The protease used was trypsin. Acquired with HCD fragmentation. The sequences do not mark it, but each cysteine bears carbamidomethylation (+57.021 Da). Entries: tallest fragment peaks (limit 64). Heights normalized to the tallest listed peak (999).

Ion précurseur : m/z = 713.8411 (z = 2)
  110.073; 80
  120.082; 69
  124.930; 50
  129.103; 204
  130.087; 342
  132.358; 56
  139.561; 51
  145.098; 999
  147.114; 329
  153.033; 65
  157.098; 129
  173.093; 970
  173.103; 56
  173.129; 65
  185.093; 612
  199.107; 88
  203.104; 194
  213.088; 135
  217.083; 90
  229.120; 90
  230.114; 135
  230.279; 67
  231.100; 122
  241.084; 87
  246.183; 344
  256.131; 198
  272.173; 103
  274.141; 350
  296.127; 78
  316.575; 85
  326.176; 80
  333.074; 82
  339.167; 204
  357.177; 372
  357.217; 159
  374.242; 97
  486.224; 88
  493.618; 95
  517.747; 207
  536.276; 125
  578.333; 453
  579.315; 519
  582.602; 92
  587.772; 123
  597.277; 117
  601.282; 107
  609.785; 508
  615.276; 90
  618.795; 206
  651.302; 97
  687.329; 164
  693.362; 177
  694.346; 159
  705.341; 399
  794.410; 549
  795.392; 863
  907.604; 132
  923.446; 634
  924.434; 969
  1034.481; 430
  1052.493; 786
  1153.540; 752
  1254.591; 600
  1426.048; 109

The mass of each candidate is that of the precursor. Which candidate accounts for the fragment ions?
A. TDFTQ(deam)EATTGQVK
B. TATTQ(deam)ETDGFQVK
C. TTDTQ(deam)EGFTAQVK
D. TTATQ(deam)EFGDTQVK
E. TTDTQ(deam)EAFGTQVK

Best fit: B
In terms of matched b and y ions, the counts are 4 for A, 12 for B, 4 for C, 9 for D and 4 for E.

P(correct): 95%
Peak annotations: 120.082 = imm(F) | 129.103 = y1-H2O | 130.087 = y1-NH3 | 145.098 = a2 | 147.114 = y1 | 173.093 = b2 | 185.093 = internal TT-H2O | 203.104 = internal TT | 213.088 = internal TQ(deam)-H2O | 217.083 = internal TD | 231.100 = internal TQ(deam) | 246.183 = y2 | 256.131 = b3-H2O | 274.141 = b3 | 357.177 = b4-H2O | 357.217 = y3-NH3 | 374.242 = y3 | 486.224 = b5-H2O | 517.747 = y9-H2O^2 | 578.333 = y5 | 618.795 = y11-H2O^2 | 693.362 = y6 | 794.410 = y7 | 923.446 = y8 | 1034.481 = y9-H2O | 1052.493 = y9 | 1153.540 = y10 | 1254.591 = y11